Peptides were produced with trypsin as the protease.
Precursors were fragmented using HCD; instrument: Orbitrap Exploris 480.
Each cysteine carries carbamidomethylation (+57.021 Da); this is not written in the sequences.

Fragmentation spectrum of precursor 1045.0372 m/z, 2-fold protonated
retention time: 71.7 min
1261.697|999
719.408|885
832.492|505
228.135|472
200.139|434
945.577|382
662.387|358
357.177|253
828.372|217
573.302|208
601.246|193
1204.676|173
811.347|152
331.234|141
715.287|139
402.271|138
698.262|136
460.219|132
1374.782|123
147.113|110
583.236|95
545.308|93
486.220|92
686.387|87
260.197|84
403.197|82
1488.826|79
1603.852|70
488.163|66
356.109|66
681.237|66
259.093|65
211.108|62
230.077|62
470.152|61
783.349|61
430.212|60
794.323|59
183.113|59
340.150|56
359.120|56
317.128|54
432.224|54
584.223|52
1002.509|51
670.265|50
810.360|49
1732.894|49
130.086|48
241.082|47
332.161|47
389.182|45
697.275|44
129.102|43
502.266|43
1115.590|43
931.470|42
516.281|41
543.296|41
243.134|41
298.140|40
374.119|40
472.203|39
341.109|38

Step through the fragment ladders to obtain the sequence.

The precursor at m/z 1045.0372 with charge 2+ has a neutral mass of 2088.060 Da.

The y series goes from the C-terminus, and its starting value is water plus a proton (19.018):
y1 147.113: +128.095 = K
y2 260.197: +113.084 = L/I
y3 331.234: +71.037 = A
y4 402.271: +71.037 = A
y6 662.387: +260.116 = a gap that could be L/I + M(+15.99), or P + Y
y7 719.408: +57.021 = G
y8 832.492: +113.084 = L/I
y9 945.577: +113.085 = L/I
y11 1204.676: +259.099 = a gap that could be C(+57.02) + V, or M + Q
y12 1261.697: +57.021 = G
y13 1374.782: +113.085 = L/I
y14 1488.826: +114.044 = N
y15 1603.852: +115.026 = D
y16 1732.894: +129.042 = E
Last y ion to whole peptide (MH+): 356.17 = an unread stretch

b series, N-terminal residue first, counted from a proton (1.007):
b2 228.135: +227.128 = a gap that could be A + R, or L/I + N, or Q + V
b3 357.177: +129.042 = E
b4 486.220: +129.043 = E
b5 601.246: +115.026 = D
b6 715.287: +114.041 = N
b7 828.372: +113.085 = L/I

So far the sequence reads <227.128>EEDNLG<259.099>LLG<260.116>AALK, with masses in place of the unread parts. Read L as L or I.

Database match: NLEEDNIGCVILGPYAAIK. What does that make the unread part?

227.128 Da is NL, whose residues add up to 227.127.
259.099 Da is C(+57.02)V, whose residues add up to 259.099.
260.116 Da is PY, whose residues add up to 260.116.
The peptide's calculated mass is 2088.056 Da.

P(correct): 99%
Peak identities:
| m/z | ion |
|---|---|
| 129.102 | y1-H2O |
| 130.086 | y1-NH3 |
| 147.113 | y1 |
| 200.139 | a2 |
| 211.108 | b2-NH3 |
| 228.135 | b2 |
| 230.077 | internal DN |
| 241.082 | internal EE-H2O |
| 243.134 | internal LE |
| 259.093 | internal EE |
| 260.197 | y2 |
| 317.128 | internal GCV |
| 331.234 | y3 |
| 332.161 | internal PYA |
| 340.150 | b3-NH3 |
| 341.109 | internal EDN-H2O |
| 356.109 | internal EED-H2O |
| 357.177 | b3 |
| 359.120 | internal EDN |
| 374.119 | internal EED |
| 389.182 | internal GPYA |
| 402.271 | y4 |
| 403.197 | internal PYAA |
| 430.212 | internal IGCV |
| 472.203 | internal EDNI |
| 486.220 | b4 |
| 488.163 | internal EEDN |
| 516.281 | internal PYAAI |
| 583.236 | b5-H2O |
| 584.223 | b5-NH3 |
| 601.246 | b5 |
| 662.387 | y6 |
| 697.275 | b6-H2O |
| 698.262 | b6-NH3 |
| 715.287 | b6 |
| 719.408 | y7 |
| 810.360 | b7-H2O |
| 811.347 | b7-NH3 |
| 828.372 | b7 |
| 832.492 | y8 |
| 931.470 | y17++ |
| 945.577 | y9 |
| 1204.676 | y11 |
| 1261.697 | y12 |
| 1374.782 | y13 |
| 1488.826 | y14 |
| 1603.852 | y15 |
| 1732.894 | y16 |